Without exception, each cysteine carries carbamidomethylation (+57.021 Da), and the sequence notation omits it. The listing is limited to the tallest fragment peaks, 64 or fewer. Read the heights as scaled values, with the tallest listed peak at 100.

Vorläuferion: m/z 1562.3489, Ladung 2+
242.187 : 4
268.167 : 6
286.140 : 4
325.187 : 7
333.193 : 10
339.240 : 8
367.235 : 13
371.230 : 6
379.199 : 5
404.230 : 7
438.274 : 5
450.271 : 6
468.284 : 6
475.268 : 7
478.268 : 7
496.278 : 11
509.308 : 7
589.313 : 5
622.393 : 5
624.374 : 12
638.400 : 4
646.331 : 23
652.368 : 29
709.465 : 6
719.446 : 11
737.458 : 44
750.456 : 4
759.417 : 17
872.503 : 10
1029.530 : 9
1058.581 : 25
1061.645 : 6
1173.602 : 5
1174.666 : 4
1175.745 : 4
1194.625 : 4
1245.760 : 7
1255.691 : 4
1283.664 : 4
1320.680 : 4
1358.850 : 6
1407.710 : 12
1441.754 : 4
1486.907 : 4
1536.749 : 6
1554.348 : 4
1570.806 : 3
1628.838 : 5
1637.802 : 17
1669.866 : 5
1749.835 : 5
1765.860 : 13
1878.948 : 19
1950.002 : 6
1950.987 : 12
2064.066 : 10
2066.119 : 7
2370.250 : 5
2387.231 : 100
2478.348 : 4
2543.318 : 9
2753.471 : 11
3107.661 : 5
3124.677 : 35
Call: IKEPLGVPNLLALQTESFDWLLGNAAWK
Assignment confidence: 99%
Alternative assignments: none
Monoisotopic mass: 3122.6805 Da
Precursor error: +0.9 ppm
Protein match: DNA-directed RNA polymerase subunit beta (rpoB, A0ABY3Z409)
Residues: 28-55
Taxon: Streptomyces rimosus
Ion assignments: 242.187 (b2), 268.167 (PLG internal), 325.187 (PNL internal), 333.193 (y2), 367.235 (PLGV internal), 371.230 (b3), 404.230 (y3), 438.274 (PNLL internal), 450.271 (b4-H2O), 468.284 (b4), 475.268 (y4), 509.308 (PNLLA internal), 589.313 (y5), 622.393 (PNLLAL internal), 646.331 (y6), 709.465 (a7), 719.446 (b7-H2O), 737.458 (b7), 759.417 (y7), 872.503 (y8), 1058.581 (y9), 1061.645 (b10), 1173.602 (y10), 1245.760 (b12), 1320.680 (y11), 1358.850 (b13), 1407.710 (y12), 1441.754 (y26^2), 1486.907 (b14), 1536.749 (y13), 1637.802 (y14), 1765.860 (y15), 1878.948 (y16), 1950.002 (y17), 2066.119 (b19), 2387.231 (y21), 2478.348 (b22), 2543.318 (y23), 2753.471 (y25)

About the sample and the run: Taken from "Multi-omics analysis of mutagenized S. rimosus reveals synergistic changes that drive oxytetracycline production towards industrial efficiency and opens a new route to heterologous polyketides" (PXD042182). Taxonomy: Streptomyces rimosus subsp. rimosus. Recorded for this sample: material: cells. Digestion was done with trypsin. Note that the instrument was Q Exactive HF. Note that fragments of known charge are reported as if singly charged.